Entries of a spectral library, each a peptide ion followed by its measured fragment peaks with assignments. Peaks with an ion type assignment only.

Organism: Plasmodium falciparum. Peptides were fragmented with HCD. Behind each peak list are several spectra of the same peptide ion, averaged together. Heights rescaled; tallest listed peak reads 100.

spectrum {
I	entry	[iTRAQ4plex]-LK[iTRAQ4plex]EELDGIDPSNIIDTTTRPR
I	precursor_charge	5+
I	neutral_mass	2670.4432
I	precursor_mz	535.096
mass	INTENSITY [%]	Annotation
102.055	48	immonium E
145.109	21	cleaved tag
175.120	18	y1
272.174	15	y2
299.137	11	internal PSN
330.222	10	b3++
366.214	56	y6++
394.744	41	b4++
423.728	23	y7++
451.286	17	b5++
480.270	53	y8++
508.800	56	b6++
536.813	29	y9++
537.312	100	b7++
637.351	18	y11++
651.365	50	b9++
685.877	11	y12++
829.422	11	y7-NH3
}
ID confidence: confident, 99%

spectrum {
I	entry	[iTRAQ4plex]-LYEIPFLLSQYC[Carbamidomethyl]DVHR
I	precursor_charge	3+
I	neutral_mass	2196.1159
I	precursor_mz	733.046
mass	INTENSITY [%]	Annotation
110.071	16	immonium H
136.076	24	immonium Y
145.108	11	cleaved tag
158.092	3	y1-NH3
175.119	18	y1
183.113	3	internal LS-H2O
183.149	9	internal IP-CO
201.123	6	internal LS
211.144	5	internal IP
216.098	6	internal SQ
217.134	7	internal PF-CO
230.198	3	a1
237.135	3	internal VH
245.129	7	internal PF
258.194	8	b1
312.177	7	y2
411.247	19	y3
421.257	5	b2
480.212	4	y7-H2O++
480.706	5	y7-NH3++
522.305	6	a3
526.274	11	y4
532.733	5	y8++
550.300	87	b3
635.390	10	a4
645.375	4	b4-H2O
663.385	100	b4
686.304	22	y5
760.438	5	b5
849.368	27	y6
879.512	4	a6
907.506	28	b6
960.399	6	y7-NH3
977.426	8	y7
1020.589	6	b7
1047.434	3	y8-NH3
1064.458	23	y8
1177.542	8	y9
}
ID confidence: confident, 99%

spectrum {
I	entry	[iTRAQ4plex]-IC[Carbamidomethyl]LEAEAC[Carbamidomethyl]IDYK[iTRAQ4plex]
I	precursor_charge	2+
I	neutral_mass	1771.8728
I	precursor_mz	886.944
mass	INTENSITY [%]	Annotation
102.055	14	immonium E
133.043	10	immonium C(cam)
136.076	68	immonium Y
145.109	46	cleaved tag
201.124	13	internal ID-CO
215.140	11	internal LE-CO
229.119	9	internal ID
230.199	10	a1
243.135	10	internal LE
258.194	18	b1
291.216	100	y1
454.280	67	y2
531.310	10	b3
569.307	13	y3
660.354	21	b4
682.391	8	y4
731.393	13	b5
842.421	9	y5
860.434	11	b6
913.461	12	y6
1113.543	12	y8
1242.587	9	y9
}
ID confidence: confident, 99%